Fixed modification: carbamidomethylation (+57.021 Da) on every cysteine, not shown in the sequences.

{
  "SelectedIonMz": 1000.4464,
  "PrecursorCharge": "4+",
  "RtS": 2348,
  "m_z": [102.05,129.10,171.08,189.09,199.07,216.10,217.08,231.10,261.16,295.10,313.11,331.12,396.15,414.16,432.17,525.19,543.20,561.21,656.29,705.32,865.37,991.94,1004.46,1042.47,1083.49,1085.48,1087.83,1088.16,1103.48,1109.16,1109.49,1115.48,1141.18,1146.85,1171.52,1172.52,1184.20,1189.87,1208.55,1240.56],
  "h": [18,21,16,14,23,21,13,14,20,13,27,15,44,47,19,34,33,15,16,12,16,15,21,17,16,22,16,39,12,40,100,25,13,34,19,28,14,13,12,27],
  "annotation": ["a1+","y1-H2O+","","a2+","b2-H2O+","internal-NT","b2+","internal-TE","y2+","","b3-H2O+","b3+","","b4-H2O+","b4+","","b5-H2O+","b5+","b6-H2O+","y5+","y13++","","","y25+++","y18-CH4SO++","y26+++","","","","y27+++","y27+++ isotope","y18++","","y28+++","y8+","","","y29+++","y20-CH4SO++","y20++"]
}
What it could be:
  ESNTELAEDCEIKHLGQSLDCNANVYM(+15.99)RPW(+31.99)ENK	35%
Neutral mass: 3997.756 Da

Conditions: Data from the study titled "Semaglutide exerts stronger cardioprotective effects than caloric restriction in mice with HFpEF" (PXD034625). Species of origin: Mus musculus. Experimental condition: material: blood plasma. Protease used: trypsin. Fragmentation method: HCD.